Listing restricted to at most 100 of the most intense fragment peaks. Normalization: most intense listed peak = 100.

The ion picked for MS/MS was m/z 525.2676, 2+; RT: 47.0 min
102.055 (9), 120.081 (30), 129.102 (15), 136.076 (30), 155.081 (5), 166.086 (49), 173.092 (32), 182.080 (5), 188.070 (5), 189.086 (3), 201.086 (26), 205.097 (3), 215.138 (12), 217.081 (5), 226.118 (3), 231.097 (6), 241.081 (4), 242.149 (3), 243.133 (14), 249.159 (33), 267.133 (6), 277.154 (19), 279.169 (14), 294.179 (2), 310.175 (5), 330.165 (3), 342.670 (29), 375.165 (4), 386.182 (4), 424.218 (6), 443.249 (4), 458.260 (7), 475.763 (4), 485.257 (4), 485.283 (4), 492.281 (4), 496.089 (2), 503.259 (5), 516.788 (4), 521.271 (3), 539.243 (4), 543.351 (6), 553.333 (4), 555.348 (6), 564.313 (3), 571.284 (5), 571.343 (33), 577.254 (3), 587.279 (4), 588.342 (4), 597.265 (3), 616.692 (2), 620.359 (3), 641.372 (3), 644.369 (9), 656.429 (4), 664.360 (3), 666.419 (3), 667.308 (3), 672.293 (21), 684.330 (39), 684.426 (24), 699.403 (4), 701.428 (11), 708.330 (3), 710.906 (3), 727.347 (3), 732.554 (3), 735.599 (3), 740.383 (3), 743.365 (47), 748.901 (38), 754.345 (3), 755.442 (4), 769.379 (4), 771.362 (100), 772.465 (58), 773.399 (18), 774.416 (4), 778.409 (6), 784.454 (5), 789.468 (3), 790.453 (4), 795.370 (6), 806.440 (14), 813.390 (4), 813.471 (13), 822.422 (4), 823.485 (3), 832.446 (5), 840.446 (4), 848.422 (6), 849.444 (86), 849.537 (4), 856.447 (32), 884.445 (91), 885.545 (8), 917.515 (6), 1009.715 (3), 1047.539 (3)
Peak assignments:
- E immonium, 102.06
- F immonium, 120.08
- y1, 166.09
- a2, 173.09
- b2, 201.09
- y2, 279.17
- b7++, 386.18
- b6, 672.29
- a7, 743.37
- b7, 771.36
- y6, 778.41
- y7, 849.44
- a8, 856.45
- b8, 884.45
Leading candidate: AEAERDVLF (0.98)
Chemical formula: C46H72N12O16
Theoretical neutral mass: 1048.5189 Da
Error: +1.6 ppm
Intensity explained: 44%
Bonds covered: 5 of 8
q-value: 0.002
From protein: Argininosuccinate lyase (ASL, P04424)
Organism: Homo sapiens
Neutral mass: 1048.521 Da
Stretches of unproven order: A1-E2, E4-D6

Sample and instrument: Source organism: Homo sapiens. The sample: strain: C8166; material: T cell line cells; treatment: HIV-1 IIIB infection; extract: HLA class I-bound peptides (W6/32 immunoprecipitation). The peptides went into the measurement without being digested by a protease. For these measurements the instrument was Orbitrap Fusion Lumos.